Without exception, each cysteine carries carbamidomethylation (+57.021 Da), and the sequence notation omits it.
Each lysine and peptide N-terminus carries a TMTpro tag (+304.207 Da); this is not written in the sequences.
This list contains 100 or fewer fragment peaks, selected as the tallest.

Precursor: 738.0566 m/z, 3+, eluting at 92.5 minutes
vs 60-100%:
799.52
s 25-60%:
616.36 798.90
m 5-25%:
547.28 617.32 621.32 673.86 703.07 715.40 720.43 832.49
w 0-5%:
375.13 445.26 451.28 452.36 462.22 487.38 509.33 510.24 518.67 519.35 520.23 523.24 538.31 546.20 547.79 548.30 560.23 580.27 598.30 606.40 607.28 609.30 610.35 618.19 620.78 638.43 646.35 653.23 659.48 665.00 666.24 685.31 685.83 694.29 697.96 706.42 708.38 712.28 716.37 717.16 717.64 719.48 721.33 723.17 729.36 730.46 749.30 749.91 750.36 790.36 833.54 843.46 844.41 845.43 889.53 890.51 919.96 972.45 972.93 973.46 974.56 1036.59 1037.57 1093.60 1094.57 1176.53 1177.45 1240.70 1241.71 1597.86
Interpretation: DSVLLGFGFEQVPGSAER
Assignment confidence: very strong, 99%
Modifications: only the fixed ones; Elemental formula: C93[13C]7H155N23[15N]2O31; Precursor error: -0.8 ppm; Cleavages seen: 12 of 17; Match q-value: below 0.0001; Neutral mass: 2211.148 Da; Order not fixed by the main ion series: D1-V3, S15-R18
Annotated peaks: 616.36 y6; 798.90 b12^2; 617.32 y6 M+1; 715.40 y7; 832.49 b5; 716.37 y7 M+1; 833.54 b5 M+1; 519.35 y5; 1036.59 b7; 462.22 y4; 889.53 b6; 843.46 y8; 972.45 y9; 719.48 b4; 685.31 b10^2; 606.40 b3; 1093.60 b8; 620.78 b9^2; 890.51 b6 M+1; 1176.53 y11; 1094.57 b8 M+1; 1177.45 y11 M+1; 520.23 y5 M+1; 1240.70 b9

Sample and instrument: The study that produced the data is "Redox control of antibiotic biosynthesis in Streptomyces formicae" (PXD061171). The sample under study is from Streptomyces formicae. Experimental condition: material: whole-cell biomass; medium: SFM agar; time: 5 days growth. For digestion, trypsin was used. MS/MS on Orbitrap Eclipse, fragmentation by CID. Expect fragment mass errors of up to 0.5 m/z.